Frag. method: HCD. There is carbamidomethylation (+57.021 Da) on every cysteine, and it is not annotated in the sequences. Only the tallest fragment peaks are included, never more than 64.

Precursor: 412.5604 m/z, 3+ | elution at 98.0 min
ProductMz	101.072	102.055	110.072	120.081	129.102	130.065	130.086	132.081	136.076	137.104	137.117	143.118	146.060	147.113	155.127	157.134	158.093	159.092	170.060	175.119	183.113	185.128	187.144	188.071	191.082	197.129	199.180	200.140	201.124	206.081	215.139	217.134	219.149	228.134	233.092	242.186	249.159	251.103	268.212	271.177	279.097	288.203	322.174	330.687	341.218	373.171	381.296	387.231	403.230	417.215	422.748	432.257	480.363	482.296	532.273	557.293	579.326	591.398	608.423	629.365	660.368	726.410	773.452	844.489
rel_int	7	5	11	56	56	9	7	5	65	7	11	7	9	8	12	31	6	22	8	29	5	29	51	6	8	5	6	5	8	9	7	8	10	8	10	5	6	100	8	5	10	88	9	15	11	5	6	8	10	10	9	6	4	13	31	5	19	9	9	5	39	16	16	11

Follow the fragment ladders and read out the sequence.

Taking the precursor at m/z 412.5604 with its charge of 3+, we get a neutral mass of 1234.659 Da.

Starting from water plus a proton (19.018), the y series reads from the C-terminus:
y1 175.119: +156.101 = R
y2 288.203: +113.084 = L/I
y3 403.230: +115.027 = D
y4 532.273: +129.043 = E
y5 660.368: +128.095 = K
y6 773.452: +113.084 = L/I
y7 844.489: +71.037 = A
The last y ion falls 391.18 short of MH+, which corresponds to a gap, not read here

Sequence with mass gaps: [391.18 Da]ALKEDLR. I and L are not distinguished.

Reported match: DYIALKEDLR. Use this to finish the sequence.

Gap 391.18 -> DYI (391.174)
Whole peptide: calculated 1234.656 Da, measured 1234.659.

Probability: 99%
Peaks accounted for:
102.055	imm E
136.076	imm Y
157.134	int. IA-CO
158.093	y1-NH3
175.119	y1
185.128	int. IA
242.186	int. LK
251.103	a2
271.177	y2-NH3
279.097	b2
288.203	y2
322.174	y5-NH3++
330.687	y5++
373.171	int. KED
387.231	y6++
403.230	y3
422.748	y7++
532.273	y4
660.368	y5
773.452	y6
844.489	y7